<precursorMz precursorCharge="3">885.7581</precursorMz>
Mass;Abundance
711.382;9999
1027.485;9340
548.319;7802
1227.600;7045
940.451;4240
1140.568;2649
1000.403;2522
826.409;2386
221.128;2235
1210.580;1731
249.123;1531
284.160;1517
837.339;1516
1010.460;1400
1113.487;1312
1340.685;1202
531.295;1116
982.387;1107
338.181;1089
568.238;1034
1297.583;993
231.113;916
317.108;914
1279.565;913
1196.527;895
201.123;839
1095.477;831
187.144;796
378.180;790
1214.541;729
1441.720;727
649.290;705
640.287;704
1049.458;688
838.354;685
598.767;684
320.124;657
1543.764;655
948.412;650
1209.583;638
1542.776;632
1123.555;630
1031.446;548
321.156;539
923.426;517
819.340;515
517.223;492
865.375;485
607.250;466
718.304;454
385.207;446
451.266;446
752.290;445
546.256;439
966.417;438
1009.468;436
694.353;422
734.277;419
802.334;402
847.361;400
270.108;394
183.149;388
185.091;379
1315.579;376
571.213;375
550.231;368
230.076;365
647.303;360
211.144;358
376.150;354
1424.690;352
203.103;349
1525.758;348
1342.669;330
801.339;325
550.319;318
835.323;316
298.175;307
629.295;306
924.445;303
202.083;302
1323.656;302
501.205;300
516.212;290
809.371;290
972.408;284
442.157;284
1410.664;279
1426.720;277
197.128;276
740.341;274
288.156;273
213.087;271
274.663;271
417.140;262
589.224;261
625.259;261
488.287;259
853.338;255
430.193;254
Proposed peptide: FTFGDGPDYLTTISLSNDYPIYR - 99%
PTMs: none | Precursor mass error: -0.6 ppm | Bond coverage: 17 of 22
Peaks accounted for:
mz,ion
711.382,y5
1027.485,y8
548.319,y4
1227.600,y10
940.451,y7
1140.568,y9
1000.403,b9
826.409,y6
221.128,a2
1210.580,y10-NH3
249.123,b2
837.339,b8
1010.460,y8-NH3
1113.487,b10
1340.685,y11
531.295,y4-NH3
982.387,b9-H2O
338.181,y2
568.238,b5
1297.583,b12-H2O
231.113,b2-H2O
317.108,int(SND)
1196.527,b11-H2O
201.123,int(IS)
1095.477,b10-H2O
378.180,b3-H2O
1214.541,b11
1441.720,y12
320.124,int(FGD)
1209.583,y10-H2O
1542.776,y13
321.156,y2-NH3
923.426,y7-NH3
607.250,b6-H2O
451.266,y3
1009.468,y8-H2O
694.353,y5-NH3
270.108,int(DGP)
183.149,int(PI-CO)
185.091,int(PD-CO)
1315.579,b12
550.231,b5-H2O
230.076,int(ND)
211.144,int(PI)
376.150,int(PDY)
203.103,int(TT)
1525.758,y13-NH3
202.083,int(SN)
1323.656,y11-NH3
972.408,a9
1410.664,b13-H2O
288.156,int(SLS)
213.087,int(PD)
274.663,y4²⁺
625.259,b6
430.193,int(LSND)

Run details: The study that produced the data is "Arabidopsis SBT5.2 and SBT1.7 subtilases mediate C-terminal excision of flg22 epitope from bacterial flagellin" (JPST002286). Sample details: organism: Arabidopsis thaliana; strain: Columbia; material: native 2D gel piece of submerged culture medium; genotype: wild type; medium: B5 liquid medium with 1% sucrose; extract: in-gel Lys-C/trypsin digest. Digestion protease: trypsin. Fragment spectra were generated by HCD and measured on Q Exactive.